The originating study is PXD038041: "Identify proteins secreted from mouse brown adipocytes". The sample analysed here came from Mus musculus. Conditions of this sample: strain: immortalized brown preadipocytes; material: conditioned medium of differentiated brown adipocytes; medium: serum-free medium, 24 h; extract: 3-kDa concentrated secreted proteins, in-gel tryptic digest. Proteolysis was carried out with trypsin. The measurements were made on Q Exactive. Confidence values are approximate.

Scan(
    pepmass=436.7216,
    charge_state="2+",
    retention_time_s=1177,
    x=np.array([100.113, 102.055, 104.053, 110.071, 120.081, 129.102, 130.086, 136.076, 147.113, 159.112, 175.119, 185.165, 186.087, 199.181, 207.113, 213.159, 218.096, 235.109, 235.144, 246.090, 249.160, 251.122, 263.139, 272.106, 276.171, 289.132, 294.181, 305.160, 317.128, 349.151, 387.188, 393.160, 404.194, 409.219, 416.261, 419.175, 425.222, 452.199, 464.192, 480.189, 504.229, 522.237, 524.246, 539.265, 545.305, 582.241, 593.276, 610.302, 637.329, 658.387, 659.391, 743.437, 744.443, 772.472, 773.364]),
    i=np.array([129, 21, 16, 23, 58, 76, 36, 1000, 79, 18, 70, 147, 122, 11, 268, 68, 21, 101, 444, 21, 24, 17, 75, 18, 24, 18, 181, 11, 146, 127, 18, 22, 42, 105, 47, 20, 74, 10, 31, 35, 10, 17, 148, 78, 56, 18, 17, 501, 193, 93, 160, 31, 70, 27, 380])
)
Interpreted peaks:
ion	m/z
y(1)	147.113
y(2)	294.181
y(3)	425.222
y(4)	539.265
y(5)	610.302
y(6)	773.364
y(6)^2	387.188
b(2)	263.139
y(1)-H2O	129.102
y(1)-NH3	130.086
y(2)-H2O	276.171
y(4)-NH3	522.237
y(5)-NH3	593.276
a(2)	235.144
AN internal	186.087
YA-CO internal	207.113
NM-CO internal	218.096
YA internal	235.109
NM internal	246.090
ANM internal	317.128
YAN internal	349.151
NMF internal	393.160
YANM internal	480.189
immonium M	104.053
immonium F	120.081
immonium Y	136.076
First choice: VYANMFK 99%
PTMs: none
Elemental formula: C41H61N9O10S
Matched intensity: 71%
Organism: Mus musculus
Neutral mass: 871.429 Da